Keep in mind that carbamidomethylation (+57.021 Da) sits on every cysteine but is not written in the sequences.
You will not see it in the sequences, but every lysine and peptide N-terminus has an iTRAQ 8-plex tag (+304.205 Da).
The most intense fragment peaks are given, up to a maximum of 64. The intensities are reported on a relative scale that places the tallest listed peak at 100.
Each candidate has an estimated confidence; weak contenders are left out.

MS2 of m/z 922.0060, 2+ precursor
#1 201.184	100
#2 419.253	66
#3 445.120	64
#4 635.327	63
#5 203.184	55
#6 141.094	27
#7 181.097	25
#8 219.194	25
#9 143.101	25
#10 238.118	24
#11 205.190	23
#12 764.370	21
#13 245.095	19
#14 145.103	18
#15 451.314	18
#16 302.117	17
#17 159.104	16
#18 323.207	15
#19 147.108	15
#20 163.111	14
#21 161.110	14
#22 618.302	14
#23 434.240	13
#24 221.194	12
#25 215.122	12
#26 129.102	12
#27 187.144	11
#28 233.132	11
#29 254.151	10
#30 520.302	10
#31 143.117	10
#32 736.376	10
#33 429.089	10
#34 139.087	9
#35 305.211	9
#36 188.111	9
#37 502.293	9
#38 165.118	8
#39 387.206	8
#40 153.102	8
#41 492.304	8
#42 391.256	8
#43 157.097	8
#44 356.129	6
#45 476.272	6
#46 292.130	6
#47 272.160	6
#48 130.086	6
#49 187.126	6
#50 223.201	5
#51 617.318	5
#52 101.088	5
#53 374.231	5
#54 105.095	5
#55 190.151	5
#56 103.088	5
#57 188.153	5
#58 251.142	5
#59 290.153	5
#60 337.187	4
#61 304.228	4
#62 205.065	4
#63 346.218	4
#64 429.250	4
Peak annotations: 451.314 y1; 419.253 b1; 520.302 b2; 635.327 b3; 764.370 b4; 502.293 b2-H2O; 617.318 b3-H2O; 618.302 b3-NH3; 391.256 a1; 492.304 a2; 736.376 a4; 254.151 internal GIT-H2O; 272.160 internal GIT; 302.117 internal PM[+15.9949]G; 305.211 tag ion
Assignment: NTDEPM[+15.9949]GITLK
Est. probability: 99%
Modifications: oxidation on M6; Theoretical neutral mass: 1842.0018 Da; Mass error: -2.4 ppm; Matched intensity: 28%; Backbone bonds with an ion: 5 of 10; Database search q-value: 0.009; Observed mass: 1841.997 Da; Residues whose order the peaks leave open: P5-L10

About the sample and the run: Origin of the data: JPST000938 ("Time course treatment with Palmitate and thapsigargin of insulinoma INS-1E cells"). The sample was obtained from Rattus rattus. Conditions of this sample: material: INS-1E insulinoma cells; strain: INS-1E. Protein digestion was performed with trypsin. Instrument: LTQ Orbitrap Velos (fragmentation by HCD).